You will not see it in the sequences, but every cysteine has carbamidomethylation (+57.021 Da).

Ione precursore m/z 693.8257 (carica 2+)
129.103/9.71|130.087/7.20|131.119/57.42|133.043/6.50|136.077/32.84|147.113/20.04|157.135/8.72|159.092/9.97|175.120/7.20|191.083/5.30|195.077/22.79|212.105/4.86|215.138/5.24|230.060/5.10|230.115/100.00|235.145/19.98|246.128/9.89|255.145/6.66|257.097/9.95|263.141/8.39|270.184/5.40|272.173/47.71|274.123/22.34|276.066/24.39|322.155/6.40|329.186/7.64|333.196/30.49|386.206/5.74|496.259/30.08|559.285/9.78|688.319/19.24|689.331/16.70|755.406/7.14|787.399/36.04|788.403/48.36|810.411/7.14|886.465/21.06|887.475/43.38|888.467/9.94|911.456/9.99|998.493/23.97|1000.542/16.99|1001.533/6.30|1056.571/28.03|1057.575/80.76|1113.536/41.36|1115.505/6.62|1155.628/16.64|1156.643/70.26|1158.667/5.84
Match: LCDSTNSLYWK
Probability correct: 99%
Other possibilities: none
Precursor mass error: +6.0 ppm | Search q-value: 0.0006 | Precursor neutral mass: 1385.637 Da | Order not fixed by the main ion series: L1-C2, N6-L8
Peak labels:
129.103/9.71 = y1-H2O|130.087/7.20 = y1-NH3|131.119/57.42 = n/a|133.043/6.50 = Imm-C(cam)|136.077/32.84 = Imm-Y|147.113/20.04 = y1|157.135/8.72 = n/a|159.092/9.97 = Imm-W|175.120/7.20 = n/a|191.083/5.30 = n/a|195.077/22.79 = n/a|212.105/4.86 = n/a|215.138/5.24 = n/a|230.060/5.10 = n/a|230.115/100.00 = n/a|235.145/19.98 = n/a|246.128/9.89 = a2|255.145/6.66 = n/a|257.097/9.95 = n/a|263.141/8.39 = n/a|270.184/5.40 = n/a|272.173/47.71 = n/a|274.123/22.34 = b2|276.066/24.39 = n/a|322.155/6.40 = n/a|329.186/7.64 = n/a|333.196/30.49 = y2|386.206/5.74 = n/a|496.259/30.08 = y3|559.285/9.78 = n/a|688.319/19.24 = n/a|689.331/16.70 = n/a|755.406/7.14 = n/a|787.399/36.04 = n/a|788.403/48.36 = n/a|810.411/7.14 = y6|886.465/21.06 = n/a|887.475/43.38 = n/a|888.467/9.94 = n/a|911.456/9.99 = y7|998.493/23.97 = y8|1000.542/16.99 = n/a|1001.533/6.30 = n/a|1056.571/28.03 = n/a|1057.575/80.76 = n/a|1113.536/41.36 = y9|1115.505/6.62 = n/a|1155.628/16.64 = n/a|1156.643/70.26 = n/a|1158.667/5.84 = n/a

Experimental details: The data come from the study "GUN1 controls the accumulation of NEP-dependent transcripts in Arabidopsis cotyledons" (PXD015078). Material from Arabidopsis thaliana was analysed. Soluble proteins from ground 6 DAS seedlings in HEPES buffer, short SDS-PAGE, in-gel trypsin digestion; nanoLC on a 40 cm C18 column, 60 min gradient, Q Exactive HF DDA (top 30). Conditions of this sample: strain: Col-0; genotype: wild type; material: seedlings (cotyledons); treatment: lincomycin; time: 6 days after sowing; extract: soluble protein fraction. Proteins were digested with trypsin.